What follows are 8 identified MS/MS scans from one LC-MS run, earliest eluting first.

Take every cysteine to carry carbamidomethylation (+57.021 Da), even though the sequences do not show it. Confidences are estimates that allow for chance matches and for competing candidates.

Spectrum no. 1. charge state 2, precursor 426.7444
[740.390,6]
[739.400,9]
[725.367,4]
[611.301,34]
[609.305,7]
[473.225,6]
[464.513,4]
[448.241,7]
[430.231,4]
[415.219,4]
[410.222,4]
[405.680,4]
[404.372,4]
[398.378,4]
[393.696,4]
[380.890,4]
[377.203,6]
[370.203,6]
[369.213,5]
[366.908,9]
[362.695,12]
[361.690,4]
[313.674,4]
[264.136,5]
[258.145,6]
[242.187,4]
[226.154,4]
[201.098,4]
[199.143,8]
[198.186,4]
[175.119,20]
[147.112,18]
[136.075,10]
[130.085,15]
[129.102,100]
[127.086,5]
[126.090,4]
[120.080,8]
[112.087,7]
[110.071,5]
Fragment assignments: y(1) 147.112, y(3) 377.203, y(4) 448.241, y(5) 611.301, y(6) 739.400, y(6)++ 370.203, b(2) 242.187, y(1)-H2O 129.102, y(1)-NH3 130.085, y(2)-H2O 258.145, y(4)-H2O 430.231, y(6)-NH3++ 361.690, Imm-Y 136.075
Proposed peptide: LKYATEK
Posterior probability: 99%
Modified residues: none

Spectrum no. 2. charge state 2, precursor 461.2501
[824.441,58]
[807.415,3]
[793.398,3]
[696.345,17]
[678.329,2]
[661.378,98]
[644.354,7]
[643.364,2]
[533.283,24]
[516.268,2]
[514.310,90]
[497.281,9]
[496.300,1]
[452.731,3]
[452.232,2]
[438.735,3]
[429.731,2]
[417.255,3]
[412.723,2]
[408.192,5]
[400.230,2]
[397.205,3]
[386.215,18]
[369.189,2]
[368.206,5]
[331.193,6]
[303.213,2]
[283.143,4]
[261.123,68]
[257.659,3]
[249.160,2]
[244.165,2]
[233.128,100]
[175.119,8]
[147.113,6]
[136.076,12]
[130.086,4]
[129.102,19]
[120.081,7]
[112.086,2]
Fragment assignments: y(1) 147.113, y(2) 303.213, y(3) 417.255, y(4) 514.310, y(4)++ 257.659, y(5) 661.378, y(5)++ 331.193, y(6) 824.441, y(6)++ 412.723, b(2) 261.123, b(3) 408.192, y(1)-H2O 129.102, y(1)-NH3 130.086, y(3)-NH3 400.230, y(4)-H2O 496.300, y(4)-NH3 497.281, y(5)-NH3 644.354, y(6)-NH3 807.415, a(2) 233.128, int. PNR 368.206, Imm-R-NH3 112.086, Imm-F 120.081, Imm-Y 136.076
Proposed peptide: PYFPNRK
Posterior probability: 99%
Modified residues: none

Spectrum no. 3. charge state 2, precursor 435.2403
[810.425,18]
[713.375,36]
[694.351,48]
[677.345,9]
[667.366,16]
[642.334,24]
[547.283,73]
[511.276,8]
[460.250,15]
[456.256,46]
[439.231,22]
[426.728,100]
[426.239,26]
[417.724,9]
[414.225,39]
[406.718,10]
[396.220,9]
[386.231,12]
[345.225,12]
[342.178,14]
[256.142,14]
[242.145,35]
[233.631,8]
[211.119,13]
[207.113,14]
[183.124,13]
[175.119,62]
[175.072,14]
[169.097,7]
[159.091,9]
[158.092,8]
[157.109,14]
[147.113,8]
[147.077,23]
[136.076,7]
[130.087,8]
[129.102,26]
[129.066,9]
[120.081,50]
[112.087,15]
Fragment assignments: y(1) 175.119, y(4) 456.256, y(5) 642.334, y(6) 713.375, b(3) 414.225, b(4) 511.276, b(4)++ 256.142, y(1)-H2O 157.109, y(1)-NH3 158.092, y(3)-NH3 342.178, y(4)-NH3 439.231, b(2)-NH3 211.119, b(6)-H2O 677.345, a(3) 386.231, parent-H2O++ 426.239, parent-NH3++ 426.728, Imm-R-NH3 112.087, Imm-W 159.091
Proposed peptide: RAWPPSR
Posterior probability: 99%
Modified residues: none

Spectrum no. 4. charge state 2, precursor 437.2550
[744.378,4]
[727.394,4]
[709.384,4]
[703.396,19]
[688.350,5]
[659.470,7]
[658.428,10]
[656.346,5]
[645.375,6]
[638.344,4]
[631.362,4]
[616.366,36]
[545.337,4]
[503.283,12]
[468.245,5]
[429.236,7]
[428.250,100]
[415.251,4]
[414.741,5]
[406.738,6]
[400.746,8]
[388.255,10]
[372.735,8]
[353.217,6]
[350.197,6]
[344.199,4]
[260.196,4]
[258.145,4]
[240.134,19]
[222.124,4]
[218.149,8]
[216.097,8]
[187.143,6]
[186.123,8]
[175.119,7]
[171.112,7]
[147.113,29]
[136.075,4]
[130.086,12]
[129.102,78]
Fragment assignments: y(1) 147.113, y(2) 218.149, y(4) 388.255, y(5) 503.283, y(6) 616.366, y(7)++ 372.735, b(2) 258.145, b(7) 727.394, y(1)-H2O 129.102, y(1)-NH3 130.086, b(2)-H2O 240.134, b(3)-H2O 353.217, b(4)-H2O 468.245, b(6)-H2O 638.344, b(7)-H2O 709.384, parent-H2O++ 428.250, int. GL 171.112
Proposed peptide: EKLDGLAK
Posterior probability: 99%
Modified residues: none

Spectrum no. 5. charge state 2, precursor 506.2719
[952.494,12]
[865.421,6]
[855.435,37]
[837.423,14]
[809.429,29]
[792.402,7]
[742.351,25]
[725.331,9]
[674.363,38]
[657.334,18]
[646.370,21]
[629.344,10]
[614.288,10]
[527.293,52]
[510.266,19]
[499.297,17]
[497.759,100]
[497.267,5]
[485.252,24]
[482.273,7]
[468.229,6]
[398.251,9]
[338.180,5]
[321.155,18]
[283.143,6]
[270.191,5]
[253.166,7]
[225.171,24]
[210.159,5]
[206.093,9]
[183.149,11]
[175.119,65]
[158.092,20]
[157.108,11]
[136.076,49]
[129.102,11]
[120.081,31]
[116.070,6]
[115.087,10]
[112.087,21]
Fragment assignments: y(1) 175.119, y(2) 338.180, y(3) 485.252, y(4) 614.288, y(5) 742.351, y(6) 855.435, b(2) 270.191, b(3) 398.251, b(4) 527.293, b(5) 674.363, b(6) 837.423, y(1)-H2O 157.108, y(1)-NH3 158.092, y(2)-NH3 321.155, y(3)-NH3 468.229, y(5)-NH3 725.331, b(2)-NH3 253.166, b(4)-NH3 510.266, b(5)-NH3 657.334, a(4) 499.297, a(5) 646.370, a(6) 809.429, parent-H2O++ 497.267, parent-NH3++ 497.759, Imm-R-NH3 112.087, Imm-F 120.081, Imm-Y 136.076
Proposed peptide: RLQEFYR
Posterior probability: 99%
Modified residues: none

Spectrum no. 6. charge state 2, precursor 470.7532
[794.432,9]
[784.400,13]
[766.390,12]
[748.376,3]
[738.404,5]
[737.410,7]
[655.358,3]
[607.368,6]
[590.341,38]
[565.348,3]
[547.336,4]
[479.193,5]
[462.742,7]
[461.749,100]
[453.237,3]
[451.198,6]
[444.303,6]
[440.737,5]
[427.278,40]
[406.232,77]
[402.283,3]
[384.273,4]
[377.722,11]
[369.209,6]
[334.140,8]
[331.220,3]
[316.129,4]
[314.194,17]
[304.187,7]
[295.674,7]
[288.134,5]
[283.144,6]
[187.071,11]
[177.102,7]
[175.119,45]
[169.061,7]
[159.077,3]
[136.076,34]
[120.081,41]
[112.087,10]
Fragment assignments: y(1) 175.119, y(2) 331.220, y(3) 444.303, y(4) 607.368, y(4)++ 304.187, y(5)++ 377.722, y(6)++ 406.232, b(2) 187.071, b(3) 334.140, b(6) 766.390, y(2)-NH3 314.194, y(3)-NH3 427.278, y(4)-NH3 590.341, y(4)-NH3++ 295.674, y(5)-NH3 737.410, y(5)-NH3++ 369.209, y(6)-NH3 794.432, b(2)-H2O 169.061, b(3)-H2O 316.129, b(4)-H2O 479.193, b(6)-H2O 748.376, a(2) 159.077, parent-H2O++ 461.749, Imm-R-NH3 112.087, Imm-F 120.081, Imm-Y 136.076
Proposed peptide: EGFYLRR
Posterior probability: 99%
Modified residues: none

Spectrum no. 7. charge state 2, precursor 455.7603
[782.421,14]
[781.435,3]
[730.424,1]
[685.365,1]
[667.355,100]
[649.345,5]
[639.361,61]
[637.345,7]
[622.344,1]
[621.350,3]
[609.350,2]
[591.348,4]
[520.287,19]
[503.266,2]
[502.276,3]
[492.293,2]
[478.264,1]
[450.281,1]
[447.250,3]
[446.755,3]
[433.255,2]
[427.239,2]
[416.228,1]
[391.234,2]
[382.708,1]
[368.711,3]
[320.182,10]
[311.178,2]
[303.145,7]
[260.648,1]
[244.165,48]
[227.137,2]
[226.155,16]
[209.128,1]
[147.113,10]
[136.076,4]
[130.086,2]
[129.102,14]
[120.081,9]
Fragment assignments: y(1) 147.113, y(2) 244.165, y(3) 391.234, y(4) 478.264, y(5) 591.348, b(3) 433.255, b(4) 520.287, b(4)++ 260.648, b(5) 667.355, b(6)++ 382.708, y(1)-H2O 129.102, y(1)-NH3 130.086, y(2)-H2O 226.155, y(2)-NH3 227.137, y(6)-NH3 730.424, b(2)-NH3 303.145, b(3)-NH3 416.228, b(4)-H2O 502.276, b(4)-NH3 503.266, b(5)-H2O 649.345, a(4) 492.293, a(5) 639.361, parent-H2O++ 446.755, parent-NH3++ 447.250, Imm-F 120.081, Imm-Y 136.076
Proposed peptide: YRLSFPK
Posterior probability: 99%
Modified residues: none

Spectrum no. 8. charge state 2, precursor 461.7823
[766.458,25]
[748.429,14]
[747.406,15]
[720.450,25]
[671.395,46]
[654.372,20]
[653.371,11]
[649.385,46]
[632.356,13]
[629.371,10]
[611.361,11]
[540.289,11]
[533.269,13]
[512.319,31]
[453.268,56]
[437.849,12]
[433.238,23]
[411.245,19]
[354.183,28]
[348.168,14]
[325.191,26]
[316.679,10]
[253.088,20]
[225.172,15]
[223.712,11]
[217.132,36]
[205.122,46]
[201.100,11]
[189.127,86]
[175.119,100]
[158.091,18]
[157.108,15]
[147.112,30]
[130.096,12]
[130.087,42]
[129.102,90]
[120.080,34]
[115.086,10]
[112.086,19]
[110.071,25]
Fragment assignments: y(1) 175.119, y(3) 411.245, y(4) 540.289, y(5) 653.371, y(6) 766.458, b(4) 512.319, b(5) 649.385, b(5)++ 325.191, y(1)-H2O 157.108, y(1)-NH3 158.091, b(5)-NH3 632.356, b(5)-NH3++ 316.679, parent-NH3++ 453.268, Imm-H 110.071, Imm-R-NH3 112.086
Proposed peptide: RLLEHVR
Posterior probability: 99%
Modified residues: none

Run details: Experimental condition: run type: standard. The peptide ions were fragmented by HCD. These are synthetic peptides, not a digest.